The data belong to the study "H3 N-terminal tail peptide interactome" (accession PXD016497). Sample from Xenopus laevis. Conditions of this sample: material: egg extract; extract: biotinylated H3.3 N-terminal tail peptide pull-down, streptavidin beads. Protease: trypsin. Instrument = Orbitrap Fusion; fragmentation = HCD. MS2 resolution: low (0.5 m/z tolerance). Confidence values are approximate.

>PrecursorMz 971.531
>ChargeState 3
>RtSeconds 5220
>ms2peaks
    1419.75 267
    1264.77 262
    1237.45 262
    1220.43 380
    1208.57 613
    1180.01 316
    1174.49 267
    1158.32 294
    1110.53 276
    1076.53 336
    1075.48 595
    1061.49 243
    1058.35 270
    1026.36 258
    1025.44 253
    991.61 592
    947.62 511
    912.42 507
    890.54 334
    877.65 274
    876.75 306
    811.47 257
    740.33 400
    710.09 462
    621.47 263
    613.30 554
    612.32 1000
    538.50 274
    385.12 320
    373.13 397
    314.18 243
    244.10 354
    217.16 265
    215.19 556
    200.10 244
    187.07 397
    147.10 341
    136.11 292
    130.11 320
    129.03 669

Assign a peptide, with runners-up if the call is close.
TLVAIGTHDLDTISGPFVYTAKPPASIK
Match confidence: confident, 99%

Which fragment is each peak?
147.10 y1 | 612.32 y6 | 740.33 y7 | 811.47 y8 | 912.42 y9 | 1075.48 y10 | 538.50 y10^2 | 1174.49 y11 | 1180.01 y22^2 | 1208.57 y23^2 | 1264.77 y24^2 | 314.18 b3 | 385.12 b4 | 1237.45 b12 | 129.03 y1-H2O | 187.07 a2 | 710.09 y13^2 or b14-H2O^2 | 136.11 imm(Y) | 1076.53 y10 13C

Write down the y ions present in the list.
y1, y6, y7, y8, y9, y10, y11, y22, y23 and y24.

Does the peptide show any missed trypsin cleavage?
Zero.

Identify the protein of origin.
Phenylalanine--tRNA ligase beta subunit (farsb.L, Q7T0M8), residues 156 to 183 (other genes whose proteins hold it: 1).